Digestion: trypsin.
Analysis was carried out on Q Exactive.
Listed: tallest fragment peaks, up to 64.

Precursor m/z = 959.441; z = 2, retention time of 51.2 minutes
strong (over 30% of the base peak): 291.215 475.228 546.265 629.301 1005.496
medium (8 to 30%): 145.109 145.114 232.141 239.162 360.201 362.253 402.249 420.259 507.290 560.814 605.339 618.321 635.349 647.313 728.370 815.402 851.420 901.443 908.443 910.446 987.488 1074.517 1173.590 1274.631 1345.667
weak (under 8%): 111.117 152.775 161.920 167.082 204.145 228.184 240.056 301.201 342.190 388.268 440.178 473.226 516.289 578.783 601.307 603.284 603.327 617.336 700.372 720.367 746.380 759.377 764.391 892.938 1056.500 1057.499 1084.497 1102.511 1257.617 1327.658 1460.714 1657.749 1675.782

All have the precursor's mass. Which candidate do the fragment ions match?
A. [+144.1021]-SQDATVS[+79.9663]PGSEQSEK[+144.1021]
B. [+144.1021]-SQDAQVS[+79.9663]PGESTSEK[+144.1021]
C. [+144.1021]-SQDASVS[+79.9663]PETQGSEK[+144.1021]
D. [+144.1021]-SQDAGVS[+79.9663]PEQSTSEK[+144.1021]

Option A, [+144.1021]-SQDATVS[+79.9663]PGSEQSEK[+144.1021]. Number of matched b and y ions: 14 for A, 7 for B, 7 for C and 8 for D.

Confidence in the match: 99%
Assigned peaks: b3 = 475.23 | b4 = 546.27 | y1 = 291.22 | b5-H2O = 629.30 | y8 = 1005.50 | y3 = 507.29 | b7-H3PO4 = 815.40 | b5 = 647.31 | y7 = 908.44 | tag ion = 145.11 | b1 = 232.14 | y10-H3PO4 = 1173.59 | precursor-H3PO4++ = 910.45 | y4-NH3 = 618.32 | y9-H3PO4 = 1074.52 | b2 = 360.20 | y2 = 420.26 | b6-H2O = 728.37 | y2-H2O = 402.25 | y6 = 851.42 | y8-H2O = 987.49 | y4 = 635.35 | y12-H3PO4 = 1345.67 | y11-H3PO4 = 1274.63 | b6 = 746.38 | b10-H3PO4 isotope = 1057.50 | a1 = 204.15 | y4-H2O = 617.34 | b10-H3PO4 = 1056.50 | y5 = 764.39 | b2-H2O = 342.19